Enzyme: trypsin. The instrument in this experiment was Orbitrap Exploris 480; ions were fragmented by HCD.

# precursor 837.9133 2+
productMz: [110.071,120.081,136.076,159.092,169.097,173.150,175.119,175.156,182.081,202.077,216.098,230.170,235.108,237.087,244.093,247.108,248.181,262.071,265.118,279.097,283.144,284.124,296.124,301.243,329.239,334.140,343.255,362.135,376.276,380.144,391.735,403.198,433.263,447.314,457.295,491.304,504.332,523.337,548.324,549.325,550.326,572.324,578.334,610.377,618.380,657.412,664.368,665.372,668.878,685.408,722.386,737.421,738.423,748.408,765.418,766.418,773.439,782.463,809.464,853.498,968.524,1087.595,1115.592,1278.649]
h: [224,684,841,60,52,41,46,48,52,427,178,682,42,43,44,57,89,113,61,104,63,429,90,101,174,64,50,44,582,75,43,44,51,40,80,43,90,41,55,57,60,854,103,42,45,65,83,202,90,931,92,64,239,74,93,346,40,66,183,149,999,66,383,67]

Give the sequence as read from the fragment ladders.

The precursor at m/z 837.9133 with charge 2+ has a neutral mass of 1673.812 Da.

b fragments, read from the N-terminus, starting with one proton (1.007):
b1 329.239: +328.232 = V with the terminal +229.16
b2 457.295: +128.056 = Q
b3 572.324: +115.029 = D
b4 685.408: +113.084 = L/I
b5 782.463: +97.055 = P
b6 853.498: +71.035 = A
b7 968.524: +115.026 = D
b8 1115.592: +147.068 = F
b9 1278.649: +163.057 = Y
From the end of the b ladder to the whole peptide (MH+, less water): 378.16 = a stretch that the mass alone does not identify

These singly charged ions give only part of the sequence: (tmt)-VQDLPADFY[378.16 Da]. Mass does not tell L from I, so L stands for either.

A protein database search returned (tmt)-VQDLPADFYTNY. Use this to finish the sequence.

378.16 = TNY (calculated 378.154)
The peptide's calculated mass is 1673.814 Da.

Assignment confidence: 0.99
Peak identities:
y(1) +Y: 182.08
y(2) +N: 296.12
b(1) +(tmt)-V: 329.24
b(2) +Q: 457.30
b(3) +D: 572.32
b(4) +L: 685.41
b(5) +P: 782.46
b(6) +A: 853.50
b(7) +D: 968.52
b(8) +F: 1115.59
b(9) +Y: 1278.65
y(2)-NH3: 279.10
y(3)-NH3: 380.14
a(1): 301.24
a(4): 657.41
a(8): 1087.60
int(PA): 169.10
int(TN): 216.10
int(QD): 244.09
int(YT-H2O): 247.11
int(YT): 265.12
int(PAD): 284.12
int(ADF): 334.14
F immonium: 120.08
Y immonium: 136.08
tag ion: 230.17